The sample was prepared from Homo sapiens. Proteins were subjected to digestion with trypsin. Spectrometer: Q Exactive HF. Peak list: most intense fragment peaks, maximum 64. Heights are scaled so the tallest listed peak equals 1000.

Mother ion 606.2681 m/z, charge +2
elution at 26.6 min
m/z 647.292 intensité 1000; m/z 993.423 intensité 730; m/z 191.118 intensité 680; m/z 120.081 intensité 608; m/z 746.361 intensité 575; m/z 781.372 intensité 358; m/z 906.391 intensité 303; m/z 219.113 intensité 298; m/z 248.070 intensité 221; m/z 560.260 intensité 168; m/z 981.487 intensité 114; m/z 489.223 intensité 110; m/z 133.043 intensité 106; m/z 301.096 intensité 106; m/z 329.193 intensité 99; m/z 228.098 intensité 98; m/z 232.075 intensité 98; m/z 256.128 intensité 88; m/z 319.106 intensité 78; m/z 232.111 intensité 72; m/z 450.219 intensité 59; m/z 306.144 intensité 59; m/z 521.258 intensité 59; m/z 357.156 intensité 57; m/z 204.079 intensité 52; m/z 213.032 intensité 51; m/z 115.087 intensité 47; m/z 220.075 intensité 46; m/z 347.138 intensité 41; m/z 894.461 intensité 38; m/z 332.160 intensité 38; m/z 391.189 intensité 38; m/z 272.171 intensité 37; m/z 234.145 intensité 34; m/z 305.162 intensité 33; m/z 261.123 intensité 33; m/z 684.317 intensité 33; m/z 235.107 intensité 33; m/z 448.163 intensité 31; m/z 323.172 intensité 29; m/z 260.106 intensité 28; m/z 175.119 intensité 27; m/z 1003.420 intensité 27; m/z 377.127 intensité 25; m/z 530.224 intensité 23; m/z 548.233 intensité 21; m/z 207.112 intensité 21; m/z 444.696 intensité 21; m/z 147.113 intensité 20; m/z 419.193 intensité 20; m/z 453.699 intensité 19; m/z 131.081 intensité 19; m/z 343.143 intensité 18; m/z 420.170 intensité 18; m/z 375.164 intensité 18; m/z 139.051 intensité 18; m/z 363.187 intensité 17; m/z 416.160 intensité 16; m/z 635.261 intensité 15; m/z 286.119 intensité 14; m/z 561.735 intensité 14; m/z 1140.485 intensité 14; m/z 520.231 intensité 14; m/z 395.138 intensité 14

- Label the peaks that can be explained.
  647.29 y6; 993.42 y9; 191.12 a2; 120.08 imm(F); 746.36 y7; 906.39 y8; 219.11 b2; 248.07 int. SC(+57.02); 560.26 y5; 489.22 y4; 133.04 imm(C(cam)); 301.10 int. SAC(+57.02)-H2O; 329.19 y3; 232.08 int. AC(+57.02); 319.11 int. SAC(+57.02); 232.11 int. C(+57.02)V-CO; 306.14 b3; 204.08 int. AC(+57.02)-CO; 220.08 int. SC(+57.02)-CO; 347.14 int. SC(+57.02)V; 272.17 y2; 235.11 int. FS; 448.16 b4-H2O; 260.11 int. C(+57.02)V; 175.12 y1; 377.13 int. FSC(+57.02)-H2O; 207.11 int. FS-CO; 444.70 y8-H2O 2+; 453.70 y8 2+; 1140.49 y10; 395.14 int. FSC(+57.02)

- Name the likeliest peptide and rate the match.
  AFSC(+57.02)VSAC(+57.02)GPR
Confidence: very high

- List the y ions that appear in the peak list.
  y1, y2, y3, y4, y5, y6, y7, y8, y9 and y10.